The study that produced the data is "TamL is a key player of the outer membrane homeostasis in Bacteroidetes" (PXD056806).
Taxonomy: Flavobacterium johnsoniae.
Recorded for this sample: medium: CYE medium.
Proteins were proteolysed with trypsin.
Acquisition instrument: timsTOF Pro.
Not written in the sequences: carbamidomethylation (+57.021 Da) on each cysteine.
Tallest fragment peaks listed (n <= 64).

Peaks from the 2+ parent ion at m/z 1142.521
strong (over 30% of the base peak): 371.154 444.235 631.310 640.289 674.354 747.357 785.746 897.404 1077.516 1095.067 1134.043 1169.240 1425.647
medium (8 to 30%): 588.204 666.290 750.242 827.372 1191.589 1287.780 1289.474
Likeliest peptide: (pyro)-QSATLFDLGNDEIAWNMGYR
Chance of being right: 90%
Other candidates: none
Molecular formula: C101H146N26O33S; Intensity explained: 32%; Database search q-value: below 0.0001; Protein's organism: Flavobacterium johnsoniae; Observed mass: 2283.027 Da
Matched peaks: 371.15: b4, 631.31: b6, 640.29: y5, 827.37: y14++, 897.40: y7